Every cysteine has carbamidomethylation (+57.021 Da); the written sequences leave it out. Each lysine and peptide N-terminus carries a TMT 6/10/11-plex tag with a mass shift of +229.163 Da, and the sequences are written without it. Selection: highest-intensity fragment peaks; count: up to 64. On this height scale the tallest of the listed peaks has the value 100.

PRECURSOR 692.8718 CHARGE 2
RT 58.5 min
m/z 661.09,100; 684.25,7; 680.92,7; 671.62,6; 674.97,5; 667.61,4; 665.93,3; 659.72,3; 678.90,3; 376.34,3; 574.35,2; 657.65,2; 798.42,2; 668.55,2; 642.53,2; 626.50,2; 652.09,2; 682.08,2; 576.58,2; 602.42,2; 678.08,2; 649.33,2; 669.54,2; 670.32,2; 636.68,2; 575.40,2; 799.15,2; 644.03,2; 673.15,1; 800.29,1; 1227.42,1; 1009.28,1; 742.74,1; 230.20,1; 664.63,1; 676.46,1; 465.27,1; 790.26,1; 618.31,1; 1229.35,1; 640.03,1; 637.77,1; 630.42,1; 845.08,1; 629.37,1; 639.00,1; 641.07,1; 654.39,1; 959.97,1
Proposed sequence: M(ox)SMVWEK - about even, 60%; MSM(ox)VWEK - less likely, 30%
Positional isomers that this scan does not fully resolve.
Protein's organism: Homo sapiens; Observed mass: 1383.729 Da
Fragment assignments for the leading candidate: 376.34 (y1)

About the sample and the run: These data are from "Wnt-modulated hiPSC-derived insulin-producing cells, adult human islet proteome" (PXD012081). organism=Homo sapiens. Recorded for this sample: run type: fraction series; material: hiPSC-derived pancreatic endocrine cells and adult pancreatic islets (mixed in TMT pool); extract: basic pH reversed-phase peptide fraction. Cleaved with trypsin. MS2 spectra: CID, acquired on Orbitrap Fusion. Fragment masses are of low resolution, good to about 0.5 m/z.